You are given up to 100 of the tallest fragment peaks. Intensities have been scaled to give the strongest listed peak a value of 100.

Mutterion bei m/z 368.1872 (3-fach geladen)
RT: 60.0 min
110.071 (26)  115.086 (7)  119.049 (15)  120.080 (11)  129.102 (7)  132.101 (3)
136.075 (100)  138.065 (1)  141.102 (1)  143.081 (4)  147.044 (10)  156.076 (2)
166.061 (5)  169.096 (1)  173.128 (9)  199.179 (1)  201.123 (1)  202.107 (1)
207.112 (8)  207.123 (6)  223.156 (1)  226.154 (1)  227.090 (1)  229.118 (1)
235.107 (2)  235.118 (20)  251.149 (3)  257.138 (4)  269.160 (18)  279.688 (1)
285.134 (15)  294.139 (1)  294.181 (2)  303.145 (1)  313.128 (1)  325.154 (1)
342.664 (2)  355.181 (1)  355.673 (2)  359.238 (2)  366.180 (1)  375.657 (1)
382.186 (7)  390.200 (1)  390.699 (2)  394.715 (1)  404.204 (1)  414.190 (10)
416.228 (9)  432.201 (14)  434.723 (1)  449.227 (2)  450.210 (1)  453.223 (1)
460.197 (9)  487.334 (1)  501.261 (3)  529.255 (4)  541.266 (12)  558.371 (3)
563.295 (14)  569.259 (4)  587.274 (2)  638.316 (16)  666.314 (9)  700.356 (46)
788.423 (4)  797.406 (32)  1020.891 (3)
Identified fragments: 136.075 [immonium Y], 700.356 [y5], 797.406 [y6], 110.071 [immonium H], 235.118 [internal PH], 269.160 [y2], 285.134 [internal HF], 432.201 [internal HFF], 563.295 [y4], 120.080 [immonium F], 666.314 [internal PHFFH], 416.228 [y3], 207.112 [a2], 115.086 [internal AA-CO], 382.186 [internal PHF], 207.123 [internal PH-CO], 257.138 [internal HF-CO], 529.255 [internal PHFF], 143.081 [internal AA], 569.259 [internal HFFH], 132.101 [y1], 251.149 [y2-H2O], 235.107 [b2], 434.723 [y7^2], 453.223 [internal APHF], 141.102 [internal AP-CO], 169.096 [internal AP]
Candidates:
1. YAAPHFFHL (0.99)
Molecular formula: C56H71N13O11
Precursor error: +0.2 ppm
Matched intensity: 72%
Bonds covered: 7 of 8
From protein: AT-rich interactive domain-containing protein 5A (ARID5A, Q03989)
Residues the ladder does not order: Y1-A2

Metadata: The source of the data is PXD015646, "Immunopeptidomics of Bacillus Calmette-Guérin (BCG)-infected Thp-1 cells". Conditions of this sample: organism: Homo sapiens infected with Mycobacterium bovis BCG; strain: THP-1; material: macrophage-like cells (PMA-differentiated); treatment: infection with BCG-GFP; extract: HLA class I-bound peptides (W6/32 immunoprecipitation); fraction: pooled even HPLC fractions. The peptides were not produced by a protease digestion step. The instrument used was Orbitrap Fusion Lumos.